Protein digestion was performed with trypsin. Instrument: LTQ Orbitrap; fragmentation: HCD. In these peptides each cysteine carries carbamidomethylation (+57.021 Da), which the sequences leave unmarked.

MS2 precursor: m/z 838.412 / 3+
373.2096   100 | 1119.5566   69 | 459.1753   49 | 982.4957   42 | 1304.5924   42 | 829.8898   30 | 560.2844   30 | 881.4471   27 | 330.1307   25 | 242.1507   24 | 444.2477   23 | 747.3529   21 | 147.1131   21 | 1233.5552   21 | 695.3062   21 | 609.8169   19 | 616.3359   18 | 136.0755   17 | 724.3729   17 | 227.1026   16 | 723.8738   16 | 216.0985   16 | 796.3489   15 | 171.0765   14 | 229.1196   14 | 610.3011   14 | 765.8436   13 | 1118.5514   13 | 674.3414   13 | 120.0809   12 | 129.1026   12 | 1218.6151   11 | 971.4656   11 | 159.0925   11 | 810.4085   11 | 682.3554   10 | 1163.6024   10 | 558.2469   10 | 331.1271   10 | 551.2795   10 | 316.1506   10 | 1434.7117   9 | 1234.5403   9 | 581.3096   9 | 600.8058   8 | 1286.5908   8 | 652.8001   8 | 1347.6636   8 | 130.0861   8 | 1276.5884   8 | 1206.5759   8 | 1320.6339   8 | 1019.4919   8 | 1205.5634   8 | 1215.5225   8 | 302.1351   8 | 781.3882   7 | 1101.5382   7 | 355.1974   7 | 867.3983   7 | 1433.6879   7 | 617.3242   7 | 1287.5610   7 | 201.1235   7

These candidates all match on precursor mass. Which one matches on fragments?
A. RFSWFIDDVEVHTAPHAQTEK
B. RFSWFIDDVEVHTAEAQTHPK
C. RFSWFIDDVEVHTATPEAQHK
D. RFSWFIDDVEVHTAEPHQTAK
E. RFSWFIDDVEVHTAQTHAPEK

E
How many b and y ions does each candidate match? 12 for A, 12 for B, 12 for C, 12 for D and 16 for E.

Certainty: confident
What each peak is: 120.0809 -> imm(F), 129.1026 -> y1-H2O, 130.0861 -> y1-NH3, 147.1131 -> y1, 159.0925 -> imm(W), 201.1235 -> internal-ID-CO, 227.1026 -> internal-PE, 229.1196 -> internal-ID, 330.1307 -> internal-DDV, 355.1974 -> y3-H2O, 373.2096 -> y3, 444.2477 -> y4, 459.1753 -> internal-DDVE, 551.2795 -> y10-H2O++, 560.2844 -> y10++, 581.3096 -> y5, 600.8058 -> y11-H2O++, 609.8169 -> y11++, 674.3414 -> y12++, 682.3554 -> y6, 723.8738 -> y13++, 724.3729 -> y13++ iso1, 781.3882 -> y14++, 810.4085 -> y7, 829.8898 -> y15-H2O++, 881.4471 -> y8, 982.4957 -> y9, 1101.5382 -> y10-H2O, 1119.5566 -> y10, 1218.6151 -> y11, 1347.6636 -> y12